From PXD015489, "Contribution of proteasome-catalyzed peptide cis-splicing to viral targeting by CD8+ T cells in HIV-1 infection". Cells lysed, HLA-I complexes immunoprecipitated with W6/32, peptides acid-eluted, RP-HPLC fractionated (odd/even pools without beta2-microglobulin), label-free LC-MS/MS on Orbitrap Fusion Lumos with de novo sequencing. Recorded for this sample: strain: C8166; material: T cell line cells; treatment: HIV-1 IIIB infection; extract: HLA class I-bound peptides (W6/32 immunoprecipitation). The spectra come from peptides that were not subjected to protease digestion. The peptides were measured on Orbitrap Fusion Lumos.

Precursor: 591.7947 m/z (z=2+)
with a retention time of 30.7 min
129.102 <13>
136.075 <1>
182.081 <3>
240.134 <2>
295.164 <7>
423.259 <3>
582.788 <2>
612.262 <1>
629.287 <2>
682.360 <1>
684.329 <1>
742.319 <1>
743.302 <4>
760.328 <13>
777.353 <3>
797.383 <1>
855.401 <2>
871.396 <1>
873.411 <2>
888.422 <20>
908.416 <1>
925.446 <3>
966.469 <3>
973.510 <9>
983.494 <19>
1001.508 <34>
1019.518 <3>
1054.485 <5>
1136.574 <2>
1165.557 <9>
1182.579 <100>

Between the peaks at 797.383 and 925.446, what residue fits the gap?
Gap 128.063: glutamine (Q), residue mass 128.059.

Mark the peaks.
y1 = 182.081, y2 = 295.164, y3 = 423.259, y5 = 682.360, y6 = 797.383, y7 = 925.446, y8 = 1054.485, b5 = 629.287, b6 = 760.328, b7 = 888.422, b8 = 1001.508, y7-NH3 = 908.416, b2-H2O = 240.134, b5-NH3 = 612.262, b6-H2O = 742.319, b6-NH3 = 743.302, b7-NH3 = 871.396, b8-H2O = 983.494, a8 = 973.510, precursor-H2O++ = 582.788, precursor = 1182.579, Y immonium = 136.075

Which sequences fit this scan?
KEQDQMKLY (0.99)

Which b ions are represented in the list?
b5, b6, b7 and b8.